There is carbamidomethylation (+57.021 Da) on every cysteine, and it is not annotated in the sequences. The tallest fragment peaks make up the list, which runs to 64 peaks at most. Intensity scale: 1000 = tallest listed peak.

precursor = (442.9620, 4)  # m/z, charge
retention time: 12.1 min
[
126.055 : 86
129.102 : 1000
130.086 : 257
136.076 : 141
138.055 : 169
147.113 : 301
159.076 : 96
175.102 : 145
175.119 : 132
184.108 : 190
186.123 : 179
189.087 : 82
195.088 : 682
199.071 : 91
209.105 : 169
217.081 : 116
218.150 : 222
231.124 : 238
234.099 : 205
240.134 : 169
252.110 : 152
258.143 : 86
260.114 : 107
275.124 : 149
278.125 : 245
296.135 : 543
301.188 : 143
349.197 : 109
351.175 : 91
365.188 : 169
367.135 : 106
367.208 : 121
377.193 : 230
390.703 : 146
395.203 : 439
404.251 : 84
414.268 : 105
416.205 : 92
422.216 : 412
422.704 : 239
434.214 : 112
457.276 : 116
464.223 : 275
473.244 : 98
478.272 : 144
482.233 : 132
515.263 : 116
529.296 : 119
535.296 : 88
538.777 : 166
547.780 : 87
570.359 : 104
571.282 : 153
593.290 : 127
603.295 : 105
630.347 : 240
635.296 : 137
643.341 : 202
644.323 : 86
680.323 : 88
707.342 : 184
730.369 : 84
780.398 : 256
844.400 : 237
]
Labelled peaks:
* 147.11 = y1 +K
* 218.15 = y2 +A
* 365.19 = y3 +M[+15.9949]
* 478.27 = y4 +L
* 593.29 = y5 +D
* 707.34 = y6 +N
* 844.40 = y7 +H
* 422.70 = y7²⁺
* 515.26 = y9²⁺ +GK
* 195.09 = b2 +HG
* 296.14 = b3 +T
* 395.20 = b4 +V
* 482.23 = b5 +S
* 129.10 = y1-H2O
* 130.09 = y1-NH3
* 301.19 = y3-CH4SO
* 414.27 = y4-CH4SO
* 231.12 = y4-NH3²⁺
* 529.30 = y5-CH4SO
* 643.34 = y6-CH4SO
* 780.40 = y7-CH4SO
* 390.70 = y7-CH4SO²⁺
* 635.30 = y11-H2O²⁺
* 278.13 = b3-H2O
* 377.19 = b4-H2O
* 464.22 = b5-H2O
* 367.21 = a4
* 159.08 = internal GT
* 186.12 = internal GK
* 189.09 = internal SE-CO
* 199.07 = internal SE-H2O
* 217.08 = internal SE
* 240.13 = internal GTV-H2O
* 252.11 = internal HN
* 258.14 = internal GTV
* 367.14 = internal HND
Sequence: HGTVSEEGKHNDLM[+15.9949]AK
Confidence: 0.99
Calculated monoisotopic mass: 1767.8210 Da | Cleavages seen: 12 of 15 | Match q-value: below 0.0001 | Observed mass: 1767.819 Da | Residues whose order the peaks leave open: H1-G2, G8-K9

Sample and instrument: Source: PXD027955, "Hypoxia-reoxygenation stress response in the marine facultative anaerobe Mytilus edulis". Biological source: Mytilus edulis. Digestive gland mitochondria; Pro-Q Diamond phosphoprotein enrichment; short SDS-PAGE, in-gel reduction, alkylation, trypsin digestion, StageTip cleanup; nano-LC reversed phase ESI-MS/MS on Q Exactive Plus, label-free. Sample details: material: digestive gland mitochondria; extract: phosphoprotein enrichment; treatment: normoxic control. Enzyme used for proteolysis: trypsin.